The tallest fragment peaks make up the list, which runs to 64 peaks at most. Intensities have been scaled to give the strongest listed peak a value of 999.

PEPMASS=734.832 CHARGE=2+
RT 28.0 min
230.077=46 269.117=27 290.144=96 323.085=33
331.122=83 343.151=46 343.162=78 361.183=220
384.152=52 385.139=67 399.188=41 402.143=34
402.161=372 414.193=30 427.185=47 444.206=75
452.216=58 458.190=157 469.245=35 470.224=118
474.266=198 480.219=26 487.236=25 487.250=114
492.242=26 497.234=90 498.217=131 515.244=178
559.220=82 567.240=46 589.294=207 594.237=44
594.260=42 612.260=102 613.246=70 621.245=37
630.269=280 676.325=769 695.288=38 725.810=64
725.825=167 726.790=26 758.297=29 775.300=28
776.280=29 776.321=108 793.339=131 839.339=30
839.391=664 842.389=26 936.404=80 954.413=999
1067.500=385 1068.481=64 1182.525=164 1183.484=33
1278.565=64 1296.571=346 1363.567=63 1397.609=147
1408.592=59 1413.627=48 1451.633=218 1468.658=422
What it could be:
  ATNDLDYSDIADR | high, 99%
Modified residues: none; Formula: C60H93N17O26; Matched intensity: 81%; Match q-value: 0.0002; Taxon: Caulobacter vibrioides; Measured neutral mass: 1467.649 Da; Specificity: one end was not made by the enzyme; Stretches of unproven order: D12-R13
Identified fragments: int(ND) (230.077); y2 (290.144); int(TND) (331.122); int(NDL) (343.162); y3 (361.183); b4-H2O (384.152); b4-NH3 (385.139); b4 (402.161); int(TNDL) (444.206); int(NDLD) (458.190); y4 (474.266); a5 (487.250); b5-H2O (497.234); b5-NH3 (498.217); b5 (515.244); y5 (589.294); b6-H2O (612.260); b6-NH3 (613.246); b6 (630.269); y6 (676.325); prec-H2O++ (725.825); b7 (793.339); y7 (839.391); y8-H2O (936.404); y8 (954.413); y9 (1067.500); y10 (1182.525); y11-H2O (1278.565); y11 (1296.571); y12 (1397.609); prec (1468.658)

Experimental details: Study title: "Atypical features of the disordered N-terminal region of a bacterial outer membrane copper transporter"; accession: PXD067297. Sample from Caulobacter vibrioides NA1000. Sample details: strain: NA1000; medium: PYE. Cleavage enzyme: trypsin. Data acquired on timsTOF Pro.